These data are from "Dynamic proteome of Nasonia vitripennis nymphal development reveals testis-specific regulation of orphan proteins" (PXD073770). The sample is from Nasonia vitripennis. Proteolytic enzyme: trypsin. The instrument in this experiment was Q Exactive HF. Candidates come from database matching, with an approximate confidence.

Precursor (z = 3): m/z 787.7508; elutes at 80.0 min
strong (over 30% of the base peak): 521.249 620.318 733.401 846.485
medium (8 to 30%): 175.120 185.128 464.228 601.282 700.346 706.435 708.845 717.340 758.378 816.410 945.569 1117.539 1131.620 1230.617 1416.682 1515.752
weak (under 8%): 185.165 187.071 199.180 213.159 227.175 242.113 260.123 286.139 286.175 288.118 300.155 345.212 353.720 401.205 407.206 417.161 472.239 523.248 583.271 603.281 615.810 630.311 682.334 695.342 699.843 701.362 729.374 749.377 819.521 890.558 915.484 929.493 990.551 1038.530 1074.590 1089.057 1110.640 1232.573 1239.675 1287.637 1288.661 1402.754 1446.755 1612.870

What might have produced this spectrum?
ALTDAEVSKSDIGEVLLVGGMTR (very high)

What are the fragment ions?
175.120 y1+ +R, 407.206 y3+ +MT, 464.228 y4+ +G, 521.249 y5+ +G, 620.318 y6+ +V, 733.401 y7+ +L, 846.485 y8+ +L, 1074.590 y10+ +EV, 1131.620 y11+ +G, 1446.755 y14+ +SDI, 1038.530 y20++, 1089.057 y21++ +T, 185.128 b2+ +AL, 286.175 b3+ +T, 401.205 b4+ +D, 472.239 b5+ +A, 601.282 b6+ +E, 700.346 b7+ +V, 915.484 b9+ +SK, 1117.539 b11+ +SD, 1230.617 b12+ +I, 615.810 b12++, 1287.637 b13+ +G, 1416.682 b14+ +E, 708.845 b14++, 1515.752 b15+ +V, 758.378 b15++, 583.271 b6-H2O+, 682.334 b7-H2O+, 699.843 b14-H2O++, 749.377 b15-H2O++, 185.165 internal VL-CO, 187.071 internal DA, 199.180 internal LL-CO, 213.159 internal VL, 227.175 internal LL, 286.139 internal DIG, 288.118 internal TDA, 300.155 internal AEV, 417.161 internal TDAE

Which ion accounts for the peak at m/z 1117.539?
For m/z 1117.539, the assignment is b11+: the first 11 residues (ALTDAEVSKSD), charge 1+.

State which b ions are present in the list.
b2, b3, b4, b5, b6, b7, b9, b11, b12, b13, b14 and b15.

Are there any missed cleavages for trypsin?
The missed-cleavage count is 1, with no cut after K9.

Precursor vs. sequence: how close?
The m/z calculates to 787.7492, so the error is +2.0 ppm.